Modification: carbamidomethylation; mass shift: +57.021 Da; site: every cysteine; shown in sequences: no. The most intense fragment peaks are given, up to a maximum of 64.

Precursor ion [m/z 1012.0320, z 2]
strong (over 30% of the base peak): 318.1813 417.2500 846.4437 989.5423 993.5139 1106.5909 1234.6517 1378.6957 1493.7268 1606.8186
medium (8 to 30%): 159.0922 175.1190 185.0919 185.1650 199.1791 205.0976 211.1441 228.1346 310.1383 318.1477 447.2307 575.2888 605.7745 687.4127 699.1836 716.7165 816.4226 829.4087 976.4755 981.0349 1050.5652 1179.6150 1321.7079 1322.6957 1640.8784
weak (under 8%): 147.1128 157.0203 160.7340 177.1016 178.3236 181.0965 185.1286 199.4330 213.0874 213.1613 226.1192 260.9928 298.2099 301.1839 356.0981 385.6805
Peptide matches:
#1 GFIVIDGSGALFGTLQGNTR: high, 99%
Organism: Homo sapiens; Measured neutral mass: 2022.049 Da
Fragment assignments:
y(1)	175.1190
a(2)	177.1016
AL internal	185.1286
IV-CO internal	185.1650
b(2)	205.0976
IV internal	213.1613
b(3)	318.1813
b(4)	417.2500
y(4)	447.2307
y(5)	575.2888
y(8)-NH3	829.4087
b(9)	846.4437
y(9)-NH3	976.4755
y(9)	993.5139
y(10)	1106.5909
b(13)	1234.6517
y(14)	1378.6957
y(15)	1493.7268
y(16)	1606.8186

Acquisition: The specimen is from Homo sapiens. The sample: run type: fraction series; strain: Hep3B; material: cells; health: hepatocellular carcinoma; method: Q Exactive, data-dependent LC-MS/MS; fraction: fraction 19. The peptide ions were fragmented by HCD.